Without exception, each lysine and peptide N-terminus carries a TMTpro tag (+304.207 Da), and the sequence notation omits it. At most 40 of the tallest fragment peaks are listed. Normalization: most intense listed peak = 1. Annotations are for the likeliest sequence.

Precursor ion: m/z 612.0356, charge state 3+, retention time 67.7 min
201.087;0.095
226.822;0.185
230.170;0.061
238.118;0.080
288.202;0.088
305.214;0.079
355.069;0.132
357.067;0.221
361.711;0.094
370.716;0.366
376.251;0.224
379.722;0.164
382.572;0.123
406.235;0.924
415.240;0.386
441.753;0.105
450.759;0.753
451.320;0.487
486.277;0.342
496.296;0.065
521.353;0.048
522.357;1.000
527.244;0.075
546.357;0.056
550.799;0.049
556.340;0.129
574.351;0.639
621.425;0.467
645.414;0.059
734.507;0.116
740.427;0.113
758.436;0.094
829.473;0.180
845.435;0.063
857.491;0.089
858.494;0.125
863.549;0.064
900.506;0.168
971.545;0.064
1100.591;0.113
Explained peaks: 522.36 is y2; 574.35 is b3; 451.32 is y1; 621.43 is y3; 376.25 is b1; 829.47 is b6; 900.51 is b7; 556.34 is b3-H2O; 734.51 is y4; 1100.59 is b9; 740.43 is b5-H2O; 201.09 is internal AE; 758.44 is b5; 305.21 is cleaved tag; 527.24 is internal PSAAAE; 863.55 is y5; 971.55 is b8; 546.36 is a3
Possible sequences:
* APTPSAAAELVAK (0.99)
Modified residues: only the fixed ones | Elemental formula: C70[13C]14H142N16[15N]4O24 | Backbone bonds with an ion: 10 of 12 | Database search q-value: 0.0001 | Taxon: Bdellovibrio bacteriovorus | Residues the ladder does not order: P2-T3, P4-S5

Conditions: Organism(s): Bdellovibrio bacteriovorus HD100. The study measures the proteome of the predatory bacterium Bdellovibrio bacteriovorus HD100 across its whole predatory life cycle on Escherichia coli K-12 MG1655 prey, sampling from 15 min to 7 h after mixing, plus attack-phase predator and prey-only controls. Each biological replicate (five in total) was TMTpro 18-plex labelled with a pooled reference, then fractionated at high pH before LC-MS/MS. Sample details: strain: HD100 and K-12 MG1655; material: cell pellet; genotype: wild type; medium: Ca/HEPES buffer. Proteolytic enzyme: trypsin. Spectrometer: Orbitrap Fusion Lumos.